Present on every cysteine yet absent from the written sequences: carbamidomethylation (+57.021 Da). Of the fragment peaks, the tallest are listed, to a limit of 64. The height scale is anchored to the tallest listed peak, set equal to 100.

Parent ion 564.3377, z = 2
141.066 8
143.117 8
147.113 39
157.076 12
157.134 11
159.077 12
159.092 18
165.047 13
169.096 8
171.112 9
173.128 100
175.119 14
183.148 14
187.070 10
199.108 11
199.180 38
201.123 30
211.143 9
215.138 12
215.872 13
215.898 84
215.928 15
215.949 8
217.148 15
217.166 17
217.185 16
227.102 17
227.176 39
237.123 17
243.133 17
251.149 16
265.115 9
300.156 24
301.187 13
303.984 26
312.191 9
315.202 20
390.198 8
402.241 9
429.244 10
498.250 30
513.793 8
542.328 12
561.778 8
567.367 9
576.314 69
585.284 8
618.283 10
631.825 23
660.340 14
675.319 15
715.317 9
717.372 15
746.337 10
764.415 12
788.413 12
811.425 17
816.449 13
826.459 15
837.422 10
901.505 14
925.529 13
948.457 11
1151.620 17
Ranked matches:
1. LLLLEELER	strong, 90%
Chemical formula: C51H90N12O16
Error: +0.9 ppm
Bonds covered: 4 of 8
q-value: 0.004
From protein: Insulin receptor substrate 4 (IRS4, A0AAA9TES7)
Taxon: Bos taurus
Order taken from the database: E5-E8
Peak identities:
y1: 175.119
a2: 199.180
b2: 227.176
y5: 675.319
y6: 788.413
y7: 901.505

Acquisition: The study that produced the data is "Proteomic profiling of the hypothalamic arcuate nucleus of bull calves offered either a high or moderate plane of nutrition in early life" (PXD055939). The sample was taken from Bos taurus. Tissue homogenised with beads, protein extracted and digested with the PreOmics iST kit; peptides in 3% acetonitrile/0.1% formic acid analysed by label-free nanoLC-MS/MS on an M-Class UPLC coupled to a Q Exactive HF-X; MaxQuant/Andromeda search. Sample details: material: hypothalamic arcuate nucleus. The peptides come from proteins digested with trypsin. The peptide ions were fragmented by HCD.